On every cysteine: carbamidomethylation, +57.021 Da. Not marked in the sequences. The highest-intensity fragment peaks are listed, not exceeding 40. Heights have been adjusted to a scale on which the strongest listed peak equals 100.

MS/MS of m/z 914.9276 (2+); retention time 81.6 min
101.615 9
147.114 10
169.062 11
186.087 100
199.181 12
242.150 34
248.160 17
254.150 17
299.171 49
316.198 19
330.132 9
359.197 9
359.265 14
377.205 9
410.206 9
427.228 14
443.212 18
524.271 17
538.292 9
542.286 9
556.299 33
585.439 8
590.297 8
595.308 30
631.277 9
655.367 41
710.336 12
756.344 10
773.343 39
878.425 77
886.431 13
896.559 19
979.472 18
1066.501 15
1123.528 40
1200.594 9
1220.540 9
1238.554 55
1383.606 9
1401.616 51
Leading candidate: QGLFCDITLCFGGAGGR
Chance of being right: 55%
Alternatives: none
Measured neutral mass: 1827.841 Da
What each peak is:
| m/z | ion |
|---|---|
| 169.062 | b2-NH3 |
| 186.087 | b2 |
| 299.171 | b3 |
| 1383.606 | y13 |

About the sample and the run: The digest was prepared with trypsin. The method of fragmentation was HCD.